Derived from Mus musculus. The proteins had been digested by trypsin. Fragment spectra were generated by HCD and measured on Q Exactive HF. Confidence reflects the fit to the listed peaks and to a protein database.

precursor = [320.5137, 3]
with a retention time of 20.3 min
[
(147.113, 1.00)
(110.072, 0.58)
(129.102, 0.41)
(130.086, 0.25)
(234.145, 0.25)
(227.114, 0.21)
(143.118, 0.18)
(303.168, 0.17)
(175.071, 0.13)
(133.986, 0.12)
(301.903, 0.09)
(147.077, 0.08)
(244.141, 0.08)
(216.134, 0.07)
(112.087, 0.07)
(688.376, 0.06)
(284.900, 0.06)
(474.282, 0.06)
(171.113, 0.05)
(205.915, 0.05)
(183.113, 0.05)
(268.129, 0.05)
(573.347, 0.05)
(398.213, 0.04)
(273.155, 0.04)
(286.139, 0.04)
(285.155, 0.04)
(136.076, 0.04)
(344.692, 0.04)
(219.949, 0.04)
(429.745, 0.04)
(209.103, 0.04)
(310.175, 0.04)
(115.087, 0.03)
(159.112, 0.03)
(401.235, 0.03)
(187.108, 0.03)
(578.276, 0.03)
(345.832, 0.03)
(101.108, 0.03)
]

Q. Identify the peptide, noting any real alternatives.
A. TGLDVGRNK [very high]

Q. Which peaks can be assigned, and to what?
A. imm. K at 101.11, imm. R-NH3 at 112.09, y1-H2O at 129.10, y1-NH3 at 130.09, y1 at 147.11, internal GLD at 286.14, y6++ at 344.69, b8-H2O++ at 398.21, y7++ at 401.24, y8++ at 429.75, y4 at 474.28, y5 at 573.35, y6 at 688.38

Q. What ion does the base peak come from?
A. What appears at m/z 147.113 is y1, namely the last residue (K), charge 1+.

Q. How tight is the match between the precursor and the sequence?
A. Theoretical m/z 320.5138; mass error -0.3 ppm.